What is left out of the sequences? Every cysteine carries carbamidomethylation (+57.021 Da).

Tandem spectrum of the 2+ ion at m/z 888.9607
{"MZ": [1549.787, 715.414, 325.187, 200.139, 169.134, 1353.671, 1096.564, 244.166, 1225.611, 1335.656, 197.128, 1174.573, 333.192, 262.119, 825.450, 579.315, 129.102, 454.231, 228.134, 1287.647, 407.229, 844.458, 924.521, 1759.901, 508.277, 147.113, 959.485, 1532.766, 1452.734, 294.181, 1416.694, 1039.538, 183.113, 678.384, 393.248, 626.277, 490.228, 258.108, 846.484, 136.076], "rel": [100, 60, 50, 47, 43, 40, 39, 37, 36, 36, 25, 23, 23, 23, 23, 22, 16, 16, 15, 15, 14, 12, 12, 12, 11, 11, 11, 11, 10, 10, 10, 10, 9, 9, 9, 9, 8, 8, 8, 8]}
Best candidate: NLPVQEGDVFVATYPK 99%
Mass error: -1.4 ppm
Share of listed intensity explained: 74%
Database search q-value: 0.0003
Observed mass: 1775.907 Da
Peak identities: {"129.10": "y1-H2O", "136.08": "imm. Y", "147.11": "y1", "169.13": "PV-CO internal", "197.13": "PV internal", "200.14": "a2", "228.13": "b2", "244.17": "y2", "258.11": "QE internal", "325.19": "b3", "407.23": "y3", "454.23": "PVQE internal", "508.28": "y4", "579.32": "y5", "626.28": "PVQEGD internal", "678.38": "y6", "825.45": "y7", "924.52": "y8", "1039.54": "y9", "1096.56": "y10", "1225.61": "y11", "1335.66": "y12-H2O", "1353.67": "y12", "1452.73": "y13", "1532.77": "y14-NH3", "1549.79": "y14"}

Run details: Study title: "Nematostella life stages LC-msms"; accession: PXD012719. The biological material was derived from Nematostella vectensis. Proteins were subjected to digestion with trypsin. MS instrument: Q Exactive. Multiply charged fragments may be listed at their singly charged m/z, since the data were charge-deconvoluted.